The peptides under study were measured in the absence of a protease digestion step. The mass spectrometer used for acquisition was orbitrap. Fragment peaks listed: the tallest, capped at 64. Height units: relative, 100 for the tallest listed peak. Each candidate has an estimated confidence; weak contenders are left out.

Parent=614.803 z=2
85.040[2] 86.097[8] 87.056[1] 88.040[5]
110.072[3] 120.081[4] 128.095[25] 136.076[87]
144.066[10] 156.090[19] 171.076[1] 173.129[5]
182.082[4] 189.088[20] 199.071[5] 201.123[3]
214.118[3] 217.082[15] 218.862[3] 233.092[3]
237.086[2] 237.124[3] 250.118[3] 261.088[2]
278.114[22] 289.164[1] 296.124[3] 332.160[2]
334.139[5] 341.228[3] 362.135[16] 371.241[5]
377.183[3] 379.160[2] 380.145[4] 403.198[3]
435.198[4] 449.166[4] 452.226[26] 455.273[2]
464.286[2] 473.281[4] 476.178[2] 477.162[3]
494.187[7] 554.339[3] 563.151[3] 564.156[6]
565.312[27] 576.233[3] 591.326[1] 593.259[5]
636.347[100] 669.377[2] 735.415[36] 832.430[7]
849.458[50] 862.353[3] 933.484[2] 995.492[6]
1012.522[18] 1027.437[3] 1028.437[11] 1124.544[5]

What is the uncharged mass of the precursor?
1227.591 Da, i.e. (m/z − 1.00728) × 2.

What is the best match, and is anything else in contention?
- DTYNVAIRNY | 99%

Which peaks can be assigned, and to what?
immonium L/I: 86.10
immonium N: 87.06
a1: 88.04
immonium Y: 136.08
y1: 182.08
a2: 189.09
b2-18: 199.07
internal NV: 214.12
b2: 217.08
y2-18: 278.11
y2: 296.12
internal AIR: 341.23
b3-18: 362.14
internal YNV: 377.18
internal TYN: 379.16
b3: 380.15
y3-17: 435.20
y3: 452.23
internal AIRN: 455.27
b4-18: 476.18
b4-17: 477.16
b4: 494.19
y4: 565.31
b5-17: 576.23
b5: 593.26
y5: 636.35
y6: 735.42
y7-17: 832.43
y7: 849.46
b8: 933.48
y8-17: 995.49
y8: 1012.52

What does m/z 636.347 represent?
m/z 636.347 corresponds to y5, i.e. the last 5 residues (AIRNY), charge 1+.

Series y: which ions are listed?
y1, y2, y3, y4, y5, y6, y7 and y8.

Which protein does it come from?
Superkiller complex protein 3 (SKIC3, Q6PGP7), residues 1017 to 1026.